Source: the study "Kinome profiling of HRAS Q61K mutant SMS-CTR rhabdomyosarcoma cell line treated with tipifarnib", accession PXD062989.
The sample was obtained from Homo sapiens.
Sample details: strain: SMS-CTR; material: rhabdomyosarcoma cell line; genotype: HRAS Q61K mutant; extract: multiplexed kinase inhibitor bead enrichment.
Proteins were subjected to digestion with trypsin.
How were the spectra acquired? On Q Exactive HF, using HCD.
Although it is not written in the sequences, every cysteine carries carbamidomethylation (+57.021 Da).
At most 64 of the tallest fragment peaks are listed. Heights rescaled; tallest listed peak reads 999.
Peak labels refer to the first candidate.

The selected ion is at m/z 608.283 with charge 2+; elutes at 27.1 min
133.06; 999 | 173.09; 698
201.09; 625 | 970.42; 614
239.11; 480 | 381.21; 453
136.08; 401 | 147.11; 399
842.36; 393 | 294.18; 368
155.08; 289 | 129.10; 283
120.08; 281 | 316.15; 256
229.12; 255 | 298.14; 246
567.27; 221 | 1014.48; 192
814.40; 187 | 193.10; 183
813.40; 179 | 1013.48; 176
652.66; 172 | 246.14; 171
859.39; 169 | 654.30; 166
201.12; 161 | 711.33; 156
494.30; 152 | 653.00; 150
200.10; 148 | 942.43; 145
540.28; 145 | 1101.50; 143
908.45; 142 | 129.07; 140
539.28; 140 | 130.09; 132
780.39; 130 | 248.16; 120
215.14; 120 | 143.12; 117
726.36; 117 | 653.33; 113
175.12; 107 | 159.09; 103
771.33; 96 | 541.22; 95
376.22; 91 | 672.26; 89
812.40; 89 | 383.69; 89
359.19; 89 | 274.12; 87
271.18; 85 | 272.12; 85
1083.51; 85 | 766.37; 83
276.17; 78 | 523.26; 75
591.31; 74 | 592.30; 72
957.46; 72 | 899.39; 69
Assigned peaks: y1 = 133.06, b10 = 970.42, b9 = 842.36, y2-NH3 = 229.12, b6 = 567.27, y2 = 246.14, b7 = 654.30, b8 = 711.33, b3 = 200.10, a10 = 942.43, b2 = 129.07, b11 = 1083.51, y8-H2O = 899.39
Candidate peptides:
- AGAVMHSGMQIN - 99%
Modifications: none
Chemical formula: C49H82N16O16S2
Monoisotopic mass: 1214.5536 Da
Intensity explained: 27%
Bond coverage: 8 of 11
From protein: Isoform ZAKbeta of Mitogen-activated protein kinase kinase kinase 20 (MAP3K20, Q9NYL2-2)
Protein positions: 392-403
Organism: Homo sapiens
Observed mass: 1214.551 Da
Specificity: one end was not made by the enzyme